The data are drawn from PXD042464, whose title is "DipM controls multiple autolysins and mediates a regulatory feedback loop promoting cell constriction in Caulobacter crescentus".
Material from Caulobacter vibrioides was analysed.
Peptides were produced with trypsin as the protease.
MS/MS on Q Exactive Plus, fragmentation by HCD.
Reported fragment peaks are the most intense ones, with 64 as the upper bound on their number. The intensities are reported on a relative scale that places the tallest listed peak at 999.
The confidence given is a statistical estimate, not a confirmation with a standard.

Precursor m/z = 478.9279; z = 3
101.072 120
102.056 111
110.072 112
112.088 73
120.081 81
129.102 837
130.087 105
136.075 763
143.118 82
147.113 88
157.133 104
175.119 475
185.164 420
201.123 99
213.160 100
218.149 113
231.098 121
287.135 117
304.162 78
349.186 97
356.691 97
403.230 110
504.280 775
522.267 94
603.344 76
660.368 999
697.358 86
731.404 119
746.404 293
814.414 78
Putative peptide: QKVANYAGVTVER
Match probability: 99%
Other contenders: none in contention
Mods: none
Precursor error: -0.6 ppm
Cleavages seen: 7 of 12
Protein match: Ferrous iron transport protein B (CCNA_00749, A0A0H3C5G5)
Protein positions: 40-52
Observed mass: 1433.762 Da
What each peak is:
175.119: y1 +R
304.162: y2 +E
403.230: y3 +V
504.280: y4 +T
603.344: y5 +V
660.368: y6 +G
731.404: y7 +A
287.135: y2-NH3
120.081: b2-H2O++
814.414: b8-H2O
101.072: a1
201.123: internal VT
102.056: E immonium
112.088: R-NH3 immonium
136.075: Y immonium